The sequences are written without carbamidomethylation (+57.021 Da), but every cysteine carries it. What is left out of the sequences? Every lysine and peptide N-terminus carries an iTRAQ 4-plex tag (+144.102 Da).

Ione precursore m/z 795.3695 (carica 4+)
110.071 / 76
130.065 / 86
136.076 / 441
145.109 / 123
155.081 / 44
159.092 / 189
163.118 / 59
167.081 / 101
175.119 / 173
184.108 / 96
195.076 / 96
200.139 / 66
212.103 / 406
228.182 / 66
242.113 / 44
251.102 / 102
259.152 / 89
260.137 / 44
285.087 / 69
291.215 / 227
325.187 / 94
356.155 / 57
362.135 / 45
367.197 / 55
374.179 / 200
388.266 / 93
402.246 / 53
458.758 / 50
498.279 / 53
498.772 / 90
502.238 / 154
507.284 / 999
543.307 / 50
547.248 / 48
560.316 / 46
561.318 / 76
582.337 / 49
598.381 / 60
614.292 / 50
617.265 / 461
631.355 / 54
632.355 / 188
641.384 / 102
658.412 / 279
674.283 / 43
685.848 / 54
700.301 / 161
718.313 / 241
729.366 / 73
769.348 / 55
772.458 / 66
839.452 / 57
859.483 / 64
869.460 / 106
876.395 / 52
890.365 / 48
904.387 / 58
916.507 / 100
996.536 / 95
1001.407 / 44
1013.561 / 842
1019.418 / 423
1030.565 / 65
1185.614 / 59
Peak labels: 507.284 [y8++], 1013.561 [y8+], 617.265 [b4+], 136.076 [immonium Y], 1019.418 [b7+], 212.103 [int(NP)], 658.412 [y4+], 718.313 [b5+], 374.179 [b2+], 159.092 [immonium W], 175.119 [y1+], 700.301 [b5-H2O+], 502.238 [b3+], 145.109 [intact tag], 641.384 [y4-NH3+], 916.507 [y7+], 184.108 [int(NP-CO)], 996.536 [y8-NH3+], 325.187 [int(PNL)], 498.772 [y8-NH3++], 259.152 [b1+], 729.366 [y13++], 772.458 [y5+], 859.483 [y6+], 1185.614 [y10+], 904.387 [b6+], 356.155 [int(PGSN)], 685.848 [y12++], 498.279 [y8-H2O++], 876.395 [a6+], 458.758 [y7++], 155.081 [int(PG)], 242.113 [int(PGS)], 1001.407 [b7-H2O+]
ID: NDQDTWDYTNPNLSGQGDPGSNPNKR
Confidence in the match: 99%
PTMs: only the fixed ones
Molecular formula: C127[13C]6H200N40[15N]2O49
Monoisotopic mass: 3177.4591 Da
Mass error: -3.2 ppm
Matched intensity: 74%
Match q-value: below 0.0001
From protein: Heterogeneous nuclear ribonucleoprotein L (Hnrnpl, Q8R081)
Position in protein: 275-300
Species: Mus musculus
Observed mass: 3177.449 Da

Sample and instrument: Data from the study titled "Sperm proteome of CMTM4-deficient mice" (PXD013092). Origin (species): Mus musculus. The protein sample was treated with trypsin for digestion. Note that the instrument was Q Exactive.